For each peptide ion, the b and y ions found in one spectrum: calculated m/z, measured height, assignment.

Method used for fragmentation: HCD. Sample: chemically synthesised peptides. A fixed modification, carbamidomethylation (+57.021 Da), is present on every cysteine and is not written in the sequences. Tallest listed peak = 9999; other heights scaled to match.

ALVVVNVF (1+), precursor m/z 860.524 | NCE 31
```
Peak: 284.197 / 9999 b3
Peak: 383.265 / 6899 b4
Peak: 185.128 / 2600 b2
Peak: 596.377 / 1600 b6
Peak: 482.334 / 1400 b5
Peak: 695.445 / 1300 b7
Peak: 265.155 / 600 y2
```

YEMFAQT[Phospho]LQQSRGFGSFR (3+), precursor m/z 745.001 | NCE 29
```
Peak: 293.113 / 9999 b2
Peak: 905.425 / 5200 y15++
Peak: 831.891 / 5097 y14++
Peak: 970.945 / 4499 y16++
Peak: 641.836 / 2800 y11++
Peak: 424.154 / 2099 b3
Peak: 585.294 / 2099 y10++
Peak: 521.265 / 900 y9++
Peak: 796.372 / 800 y13++
Peak: 1035.467 / 800 y17++
Peak: 175.119 / 700 y1
Peak: 913.464 / 700 y8
Peak: 457.236 / 500 y8++
Peak: 732.343 / 400 y12++
Peak: 571.222 / 300 b4
```

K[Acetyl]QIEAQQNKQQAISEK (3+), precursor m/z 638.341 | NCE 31
```
Peak: 807.926 / 9999 y14++
Peak: 299.171 / 4899 b2
Peak: 751.384 / 3798 y13++
Peak: 363.187 / 2800 y3
Peak: 686.863 / 2600 y12++
Peak: 871.955 / 1899 y15++
Peak: 803.426 / 1300 y7
Peak: 412.255 / 1200 b3
Peak: 147.113 / 900 y1
Peak: 1045.564 / 900 y9
Peak: 476.271 / 800 y4
Peak: 547.309 / 700 y5
Peak: 675.367 / 700 y6
Peak: 276.155 / 600 y2
Peak: 541.298 / 600 b4
Peak: 931.521 / 600 y8
Peak: 612.335 / 500 b5
Peak: 1173.622 / 500 y10
Peak: 651.344 / 400 y11++
Peak: 466.264 / 300 y8++
Peak: 523.285 / 300 y9++
Peak: 587.315 / 300 y10++
Peak: 740.394 / 300 b6
Peak: 683.857 / 200 b11++
Peak: 719.376 / 200 b12++
Peak: 1372.718 / 200 y12
```

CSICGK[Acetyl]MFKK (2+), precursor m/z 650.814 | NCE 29
```
Peak: 527.283 / 9999 y8++
Peak: 940.474 / 8300 y7
Peak: 248.070 / 5497 b2
Peak: 780.444 / 4199 y6
Peak: 147.113 / 3601 y1
Peak: 1053.558 / 2700 y8
Peak: 361.154 / 2500 b3
Peak: 275.208 / 1899 y2
Peak: 422.276 / 1800 y3
Peak: 553.317 / 900 y4
Peak: 1140.590 / 900 y9
Peak: 570.799 / 800 y9++
```

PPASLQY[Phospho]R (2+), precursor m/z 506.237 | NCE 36
```
Peak: 914.413 / 9999 y7
Peak: 746.323 / 8500 y5
Peak: 817.360 / 7797 y6
Peak: 457.710 / 5800 y7++
Peak: 659.291 / 2099 y4
Peak: 546.207 / 1999 y3
Peak: 175.119 / 1300 y1
Peak: 418.149 / 800 y2
Peak: 195.113 / 700 b2
Peak: 466.266 / 600 b5
Peak: 266.150 / 400 b3
Peak: 353.182 / 300 b4
Peak: 594.325 / 100 b6
```

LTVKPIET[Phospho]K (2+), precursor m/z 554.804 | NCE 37
```
Peak: 215.139 / 9999 b2
Peak: 147.113 / 7001 y1
Peak: 667.306 / 4399 y5
Peak: 781.482 / 2199 b7
Peak: 539.355 / 1800 b5
Peak: 652.439 / 1000 b6
Peak: 314.207 / 800 b3
Peak: 795.401 / 800 y6
Peak: 442.302 / 600 b4
```

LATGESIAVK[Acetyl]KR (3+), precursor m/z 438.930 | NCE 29
```
Peak: 643.425 / 9999 y5
Peak: 565.830 / 8598 y10++
Peak: 515.306 / 4699 y9++
Peak: 601.349 / 4299 y11++
Peak: 843.541 / 3798 y7
Peak: 572.388 / 3701 y4
Peak: 185.128 / 3200 b2
Peak: 473.319 / 3000 y3
Peak: 422.274 / 2700 y7++
Peak: 756.509 / 2099 y6
Peak: 175.119 / 1300 y1
Peak: 486.795 / 1300 y8++
Peak: 1029.605 / 1300 y9
Peak: 322.216 / 1000 y5++
Peak: 378.758 / 900 y6++
Peak: 303.214 / 800 y2
Peak: 972.584 / 800 y8
Peak: 286.698 / 500 y4++
Peak: 559.272 / 200 b6
Peak: 286.176 / 100 b3
```

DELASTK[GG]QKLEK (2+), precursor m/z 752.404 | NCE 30
```
Peak: 245.077 / 9999 b2
Peak: 1075.611 / 6498 y8
Peak: 358.161 / 6201 b3
Peak: 1146.648 / 4699 y9
Peak: 630.370 / 4299 y10++
Peak: 573.828 / 3401 y9++
Peak: 988.579 / 2500 y7
Peak: 147.113 / 2400 y1
Peak: 538.309 / 2199 y8++
Peak: 276.155 / 1899 y2
Peak: 887.531 / 1700 y6
Peak: 389.239 / 1400 y3
Peak: 429.198 / 1400 b4
Peak: 645.393 / 1300 y5
Peak: 694.891 / 1200 y11++
Peak: 517.334 / 900 y4
Peak: 1228.653 / 900 b10
Peak: 1357.696 / 800 b11
Peak: 516.230 / 600 b5
Peak: 494.793 / 500 y7++
Peak: 1259.732 / 500 y10
Peak: 679.352 / 300 b11++
Peak: 859.416 / 300 b7
```

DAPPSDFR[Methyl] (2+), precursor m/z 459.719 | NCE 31
```
Peak: 366.687 / 9999 y6++
Peak: 635.315 / 7900 y5
Peak: 336.203 / 3999 y2
Peak: 318.161 / 3701 y5++
Peak: 732.367 / 1899 y6
Peak: 538.262 / 1100 y4
Peak: 187.071 / 600 b2
Peak: 189.135 / 300 y1
Peak: 451.230 / 300 y3
Peak: 284.124 / 100 b3
```

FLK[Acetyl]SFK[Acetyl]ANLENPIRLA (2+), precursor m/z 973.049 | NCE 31
```
Peak: 1110.627 / 9999 y10
Peak: 1514.833 / 8900 y13
Peak: 431.265 / 6601 b3
Peak: 569.377 / 5800 y5
Peak: 1039.589 / 5497 y9
Peak: 1280.732 / 5097 y11
Peak: 1427.801 / 4399 y12
Peak: 683.420 / 4199 y6
Peak: 812.462 / 2700 y7
Peak: 925.547 / 1400 y8
Peak: 842.973 / 1300 y14++
Peak: 359.240 / 1200 y3
Peak: 261.160 / 900 b2
```